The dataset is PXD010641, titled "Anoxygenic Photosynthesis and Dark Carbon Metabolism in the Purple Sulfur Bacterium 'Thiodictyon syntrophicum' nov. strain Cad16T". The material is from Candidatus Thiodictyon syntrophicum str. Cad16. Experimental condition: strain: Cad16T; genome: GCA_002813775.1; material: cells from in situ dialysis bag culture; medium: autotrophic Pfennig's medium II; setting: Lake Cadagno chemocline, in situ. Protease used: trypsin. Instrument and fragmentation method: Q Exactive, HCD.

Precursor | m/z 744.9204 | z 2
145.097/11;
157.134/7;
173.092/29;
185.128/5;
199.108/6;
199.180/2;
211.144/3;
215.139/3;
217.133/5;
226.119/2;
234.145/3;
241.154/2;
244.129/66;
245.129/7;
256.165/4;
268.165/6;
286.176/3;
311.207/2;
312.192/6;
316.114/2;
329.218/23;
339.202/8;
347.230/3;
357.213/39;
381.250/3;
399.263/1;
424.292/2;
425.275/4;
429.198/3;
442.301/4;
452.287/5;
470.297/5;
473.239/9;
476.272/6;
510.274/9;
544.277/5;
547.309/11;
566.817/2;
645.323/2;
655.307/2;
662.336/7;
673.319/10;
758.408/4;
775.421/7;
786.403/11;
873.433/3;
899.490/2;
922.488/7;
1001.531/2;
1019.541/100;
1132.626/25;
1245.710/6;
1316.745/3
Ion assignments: [(234.145, "y2+ +SK"), (347.230, "y3+ +L"), (476.272, "y4+ +E"), (547.309, "y5+ +A"), (662.336, "y6+ +D"), (775.421, "y7+ +L"), (922.488, "y8+ +F"), (1019.541, "y9+ +P"), (510.274, "y9++"), (1132.626, "y10+ +L"), (566.817, "y10++"), (1245.710, "y11+ +I"), (1316.745, "y12+ +A"), (173.092, "b2+ +TA"), (244.129, "b3+ +A"), (357.213, "b4+ +I"), (470.297, "b5+ +L"), (329.218, "y3-H2O+"), (1001.531, "y9-H2O+"), (226.119, "b3-H2O+"), (339.202, "b4-H2O+"), (452.287, "b5-H2O+"), (145.097, "a2+"), (442.301, "a5+"), (157.134, "internal AI-CO"), (185.128, "internal AI"), (211.144, "internal LP"), (217.133, "internal PF-CO"), (245.129, "internal PF"), (256.165, "internal AAI"), (316.114, "internal DAE"), (429.198, "internal LDAE"), (473.239, "internal PFLD"), (544.277, "internal PFLDA"), (673.319, "internal PFLDAE")]
First choice: TAAILPFLDAELSK, probability 0.99
Modified residues: none
Formula: C69H113N15O21
Monoisotopic mass: 1487.8235 Da
Matched intensity: 87%
Bonds covered: 11 of 13
Source protein: Pyridine nucleotide-disulfide oxidoreductase (THSYN_19115, A0A2K8UCQ2)
Position in protein: 193-206
Observed mass: 1487.826 Da